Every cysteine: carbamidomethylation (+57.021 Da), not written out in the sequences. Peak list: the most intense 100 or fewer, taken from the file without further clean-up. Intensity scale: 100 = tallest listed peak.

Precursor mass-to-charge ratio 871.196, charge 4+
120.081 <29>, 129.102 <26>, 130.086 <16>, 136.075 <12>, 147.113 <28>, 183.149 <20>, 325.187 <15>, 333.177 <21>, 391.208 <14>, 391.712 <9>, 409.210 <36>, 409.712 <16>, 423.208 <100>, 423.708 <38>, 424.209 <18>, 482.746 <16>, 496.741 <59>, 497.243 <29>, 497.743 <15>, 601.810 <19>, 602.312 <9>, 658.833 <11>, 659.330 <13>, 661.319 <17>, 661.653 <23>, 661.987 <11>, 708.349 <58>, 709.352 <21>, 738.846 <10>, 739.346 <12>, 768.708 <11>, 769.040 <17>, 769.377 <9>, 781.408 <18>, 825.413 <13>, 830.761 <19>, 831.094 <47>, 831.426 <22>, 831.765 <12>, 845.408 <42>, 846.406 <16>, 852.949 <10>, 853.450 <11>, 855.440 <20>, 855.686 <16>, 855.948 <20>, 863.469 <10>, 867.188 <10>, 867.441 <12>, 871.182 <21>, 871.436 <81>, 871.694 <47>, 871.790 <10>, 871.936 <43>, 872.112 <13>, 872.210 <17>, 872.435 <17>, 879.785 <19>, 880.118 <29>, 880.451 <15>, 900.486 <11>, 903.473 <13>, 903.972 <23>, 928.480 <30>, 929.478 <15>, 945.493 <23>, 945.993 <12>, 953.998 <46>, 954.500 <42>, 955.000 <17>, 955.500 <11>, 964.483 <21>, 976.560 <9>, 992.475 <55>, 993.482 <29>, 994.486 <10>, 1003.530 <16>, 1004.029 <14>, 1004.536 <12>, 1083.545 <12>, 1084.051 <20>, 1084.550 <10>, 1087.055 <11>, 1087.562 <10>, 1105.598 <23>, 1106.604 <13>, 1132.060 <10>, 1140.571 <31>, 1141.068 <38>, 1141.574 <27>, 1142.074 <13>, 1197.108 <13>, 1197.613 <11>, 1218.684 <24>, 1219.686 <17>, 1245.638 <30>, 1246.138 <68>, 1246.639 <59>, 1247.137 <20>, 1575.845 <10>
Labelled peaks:
mz,ion
147.113,y1 +K
333.177,y3 +GE
863.469,y7
976.560,y8 +I
1105.598,y9 +E
1218.684,y10 +I
1575.845,y14
852.949,y15 2+ +E
903.473,y16 2+ +T
953.998,y17 2+ +T
1003.530,y18 2+ +V
1083.545,y19 2+ +C
1140.571,y20 2+ +N
1197.108,y21 2+ +I
1245.638,y22 2+ +P
830.761,y22 3+
879.785,y23 3+ +F
708.349,b6
845.408,b7 +H
423.208,b7 2+
992.475,b8 +F
496.741,b8 2+
601.810,b10 2+ +PI
658.833,b11 2+ +N
738.846,b12 2+ +C
129.102,y1-H2O
130.086,y1-NH3
945.493,y17-NH3 2+
1132.060,y20-NH3 2+
781.408,b7-CH4SO
928.480,b8-CH4SO
964.483,a8
325.187,int(PIN)
120.081,Imm-F
136.075,Imm-Y
423.708,b7 2+ isotope
424.209,b7 2+ 2nd isotope
497.243,b8 2+ isotope
497.743,b8 2+ 2nd isotope
602.312,b10 2+ isotope
659.330,b11 2+ isotope
709.352,b6 isotope
739.346,b12 2+ isotope
831.094,y22 3+ isotope
831.426,y22 3+ 2nd isotope
831.765,y22 3+ 3rd isotope
846.406,b7 isotope
853.450,y15 2+ isotope
880.118,y23 3+ isotope
880.451,y23 3+ 2nd isotope
903.972,y16 2+ isotope
929.478,b8-CH4SO isotope
945.993,y17-NH3 2+ isotope
954.500,y17 2+ isotope
955.000,y17 2+ 2nd isotope
955.500,y17 2+ 3rd isotope
993.482,b8 isotope
994.486,b8 2nd isotope
1004.029,y18 2+ isotope
1004.536,y18 2+ 2nd isotope
1084.051,y19 2+ isotope
1084.550,y19 2+ 2nd isotope
1106.604,y9 isotope
1141.068,y20 2+ isotope
1141.574,y20 2+ 2nd isotope
1142.074,y20 2+ 3rd isotope
1197.613,y21 2+ isotope
1219.686,y10 isotope
1246.138,y22 2+ isotope
1246.639,y22 2+ 2nd isotope
1247.137,y22 2+ 3rd isotope
Peptide call: M(+15.99)RAVYAHFPINCVTTEGNSVIEIRNFLGEK (90%)
Molecular formula: C153H241N43O46S2
Matched intensity: 75%
Cleavages seen: 17 of 29
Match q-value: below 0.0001

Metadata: The analysed material came from Trichoplusia ni. Sample conditions: strain: High Five cells; material: purified recombinant human UBR4/KCMF1/CALM1 complex with copurified insect proteins; extract: HisTrap affinity and size-exclusion purification. Digestion protease: trypsin. Fragmentation: HCD; instrument: Orbitrap Exploris 480.